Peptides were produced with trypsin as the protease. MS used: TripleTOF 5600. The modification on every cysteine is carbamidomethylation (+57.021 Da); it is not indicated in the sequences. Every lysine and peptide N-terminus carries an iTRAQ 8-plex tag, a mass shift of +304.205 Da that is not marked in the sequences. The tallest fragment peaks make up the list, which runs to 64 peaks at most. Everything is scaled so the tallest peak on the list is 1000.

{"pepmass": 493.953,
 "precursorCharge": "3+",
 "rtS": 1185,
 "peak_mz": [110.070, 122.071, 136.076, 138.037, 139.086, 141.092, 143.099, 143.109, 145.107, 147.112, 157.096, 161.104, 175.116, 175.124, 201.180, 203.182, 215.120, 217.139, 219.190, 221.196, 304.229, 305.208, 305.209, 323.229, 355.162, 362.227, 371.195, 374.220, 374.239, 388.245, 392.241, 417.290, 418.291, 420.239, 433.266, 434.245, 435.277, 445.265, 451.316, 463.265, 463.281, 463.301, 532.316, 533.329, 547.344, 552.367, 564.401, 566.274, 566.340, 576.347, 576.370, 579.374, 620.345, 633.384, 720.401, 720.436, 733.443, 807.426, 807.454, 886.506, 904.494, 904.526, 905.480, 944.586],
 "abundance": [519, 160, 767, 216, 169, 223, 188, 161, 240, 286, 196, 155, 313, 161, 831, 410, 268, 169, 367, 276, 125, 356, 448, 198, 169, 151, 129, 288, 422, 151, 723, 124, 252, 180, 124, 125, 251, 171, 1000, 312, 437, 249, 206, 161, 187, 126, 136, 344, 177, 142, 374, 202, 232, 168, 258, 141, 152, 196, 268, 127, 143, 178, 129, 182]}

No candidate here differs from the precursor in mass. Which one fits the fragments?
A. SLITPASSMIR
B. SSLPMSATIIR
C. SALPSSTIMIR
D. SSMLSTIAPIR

Choice C, SALPSSTIMIR. Matched b and y ions per candidate: 2 for A, 2 for B, 8 for C and 2 for D.

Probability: 99%
Peak labels: 175.116 is y1, 305.209 is intact tag, 392.241 is b1, 435.277 is a2, 445.265 is b2-H2O, 463.281 is b2, 532.316 is y4, 576.370 is b3, 633.384 is y5, 720.401 is y6, 807.426 is y7, 904.494 is y8